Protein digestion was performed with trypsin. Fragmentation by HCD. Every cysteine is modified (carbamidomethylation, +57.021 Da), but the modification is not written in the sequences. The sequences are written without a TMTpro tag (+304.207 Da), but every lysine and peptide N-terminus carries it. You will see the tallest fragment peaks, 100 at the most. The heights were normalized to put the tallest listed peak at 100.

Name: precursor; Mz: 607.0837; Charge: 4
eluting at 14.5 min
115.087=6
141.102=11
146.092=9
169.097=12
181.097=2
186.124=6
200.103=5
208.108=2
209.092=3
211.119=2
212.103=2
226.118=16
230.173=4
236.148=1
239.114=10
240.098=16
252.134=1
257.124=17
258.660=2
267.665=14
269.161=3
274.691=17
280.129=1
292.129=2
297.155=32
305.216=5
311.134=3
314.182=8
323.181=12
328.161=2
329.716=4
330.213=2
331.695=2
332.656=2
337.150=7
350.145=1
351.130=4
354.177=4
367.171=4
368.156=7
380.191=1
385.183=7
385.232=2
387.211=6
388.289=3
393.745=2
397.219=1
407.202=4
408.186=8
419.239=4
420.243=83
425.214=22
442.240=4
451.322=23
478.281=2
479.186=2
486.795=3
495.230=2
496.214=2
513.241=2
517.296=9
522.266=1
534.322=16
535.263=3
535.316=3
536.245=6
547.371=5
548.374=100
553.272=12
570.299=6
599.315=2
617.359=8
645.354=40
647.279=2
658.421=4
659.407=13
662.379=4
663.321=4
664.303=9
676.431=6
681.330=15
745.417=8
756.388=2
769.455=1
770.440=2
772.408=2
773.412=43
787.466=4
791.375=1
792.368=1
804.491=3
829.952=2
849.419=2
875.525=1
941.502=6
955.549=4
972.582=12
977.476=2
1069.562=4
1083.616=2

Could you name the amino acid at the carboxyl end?
That is lysine (K).

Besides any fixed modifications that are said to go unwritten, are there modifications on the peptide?
No, none to report.

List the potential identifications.
DPQQPAQQQQPAQQPK
Certainty: 0.99

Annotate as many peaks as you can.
[(141.102, "PA-CO internal"), (169.097, "PA internal"), (200.103, "AQ internal"), (226.118, "PQ internal"), (257.124, "QQ internal"), (274.691, "y_2++"), (297.155, "QPA internal"), (305.216, "whole tag"), (328.161, "AQQ internal"), (354.177, "PQQ internal"), (385.183, "QQQ internal"), (420.243, "b_1+"), (425.214, "QQPA internal"), (451.322, "y_1+"), (478.281, "y_6-NH3++"), (486.795, "y_6++"), (513.241, "QQQQ internal"), (517.296, "b_2+"), (522.266, "PQQPA internal"), (548.374, "y_2+"), (553.272, "PAQQQ internal"), (617.359, "a_3+"), (645.354, "b_3+"), (658.421, "y_3-H2O+"), (659.407, "y_3-NH3+"), (676.431, "y_3+"), (681.330, "PAQQQQ internal"), (745.417, "a_4+"), (756.388, "b_4-NH3+"), (773.412, "b_4+"), (787.466, "y_4-NH3+"), (804.491, "y_4+"), (875.525, "y_5+"), (941.502, "b_6+"), (955.549, "y_6-NH3+"), (972.582, "y_6+"), (1069.562, "b_7+"), (1083.616, "y_7-NH3+")]